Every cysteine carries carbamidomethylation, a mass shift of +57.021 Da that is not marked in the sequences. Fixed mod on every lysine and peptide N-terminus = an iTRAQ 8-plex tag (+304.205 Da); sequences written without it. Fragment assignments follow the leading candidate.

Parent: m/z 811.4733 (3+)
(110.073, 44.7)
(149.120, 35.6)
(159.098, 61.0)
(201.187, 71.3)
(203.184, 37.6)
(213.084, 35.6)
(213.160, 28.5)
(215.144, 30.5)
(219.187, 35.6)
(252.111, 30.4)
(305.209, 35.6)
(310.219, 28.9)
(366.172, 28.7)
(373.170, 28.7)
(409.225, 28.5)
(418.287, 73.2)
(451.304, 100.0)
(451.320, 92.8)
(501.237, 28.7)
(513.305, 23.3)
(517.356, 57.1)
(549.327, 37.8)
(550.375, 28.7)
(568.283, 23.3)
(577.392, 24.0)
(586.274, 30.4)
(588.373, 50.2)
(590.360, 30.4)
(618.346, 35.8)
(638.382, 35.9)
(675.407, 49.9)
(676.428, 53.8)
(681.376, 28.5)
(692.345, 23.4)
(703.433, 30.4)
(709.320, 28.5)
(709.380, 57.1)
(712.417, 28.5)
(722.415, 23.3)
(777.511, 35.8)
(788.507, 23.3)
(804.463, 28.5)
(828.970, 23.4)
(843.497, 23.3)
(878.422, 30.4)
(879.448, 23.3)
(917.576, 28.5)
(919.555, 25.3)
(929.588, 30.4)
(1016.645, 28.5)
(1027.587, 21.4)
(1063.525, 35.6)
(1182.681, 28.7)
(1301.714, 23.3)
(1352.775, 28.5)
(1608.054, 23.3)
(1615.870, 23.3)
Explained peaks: {"451.320": "y1 +K", "588.373": "y2 +H", "675.407": "y3 +S", "788.507": "y4 +L", "517.356": "b2 +LV", "703.433": "b3 +W", "917.576": "b5 +TL", "1016.645": "b6 +V", "110.073": "H immonium"}
Best candidate: LVWTLVDANVQTLSHK 0.99
PTMs: only the fixed ones; Molecular formula: C97[13C]14H182N28[15N]2O30; Precursor mass error: -2.8 ppm; Explained intensity: 20%; Taxon: Felis catus; Observed mass: 2431.398 Da; Order taken from the database: L1-V2, T4-L5, D7-T12

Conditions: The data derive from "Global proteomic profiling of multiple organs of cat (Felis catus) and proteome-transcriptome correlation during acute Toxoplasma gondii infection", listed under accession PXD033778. The sample was prepared from Felis catus. The sample: time: 7 days post-infection. Digestion: trypsin. These spectra were measured on TripleTOF 5600.